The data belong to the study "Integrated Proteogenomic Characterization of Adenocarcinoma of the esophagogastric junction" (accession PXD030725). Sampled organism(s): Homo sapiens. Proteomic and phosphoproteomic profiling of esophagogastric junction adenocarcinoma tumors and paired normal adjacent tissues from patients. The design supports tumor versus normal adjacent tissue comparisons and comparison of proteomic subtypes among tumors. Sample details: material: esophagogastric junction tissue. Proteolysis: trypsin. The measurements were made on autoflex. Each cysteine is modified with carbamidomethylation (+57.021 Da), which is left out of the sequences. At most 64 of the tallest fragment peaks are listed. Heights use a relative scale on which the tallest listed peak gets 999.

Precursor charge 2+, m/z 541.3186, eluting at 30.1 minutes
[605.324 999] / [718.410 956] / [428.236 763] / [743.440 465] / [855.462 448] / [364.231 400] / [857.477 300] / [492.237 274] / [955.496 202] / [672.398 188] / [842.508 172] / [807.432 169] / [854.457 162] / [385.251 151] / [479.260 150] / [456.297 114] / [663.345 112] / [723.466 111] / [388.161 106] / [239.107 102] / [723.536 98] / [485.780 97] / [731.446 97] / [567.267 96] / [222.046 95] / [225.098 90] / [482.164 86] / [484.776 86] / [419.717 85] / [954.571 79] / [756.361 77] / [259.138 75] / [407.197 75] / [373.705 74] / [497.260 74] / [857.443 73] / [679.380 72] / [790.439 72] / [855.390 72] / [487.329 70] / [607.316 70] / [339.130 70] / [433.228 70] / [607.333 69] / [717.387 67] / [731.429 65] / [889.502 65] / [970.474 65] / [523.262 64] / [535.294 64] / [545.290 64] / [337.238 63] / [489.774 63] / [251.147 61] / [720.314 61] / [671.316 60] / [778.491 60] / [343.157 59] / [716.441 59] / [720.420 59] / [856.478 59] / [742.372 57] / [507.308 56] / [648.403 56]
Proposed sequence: LIHILSTER (prob. 0.99)
Modified residues: none
Chemical formula: C48H84N14O14
Calculated mass: 1080.6291 Da
Mass error: -6.0 ppm
Cleavages seen: 6 of 8
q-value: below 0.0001
Source protein: Dual E2 ubiquitin-conjugating enzyme/E3 ubiquitin-protein ligase BIRC6 (BIRC6, Q9NR09)
Protein positions: 2815-2823
Taxon: Homo sapiens
Observed mass: 1080.623 Da
Residues the ladder does not order: S6-T7, E8-R9
Fragment matches: 251.147 (internal IH), 364.231 (b_3), 419.717 (y_7-NH3^2), 428.236 (y_7^2), 484.776 (y_8^2), 492.237 (y_4), 605.324 (y_5), 718.410 (y_6), 778.491 (b_7), 855.462 (y_7), 889.502 (b_8-H2O)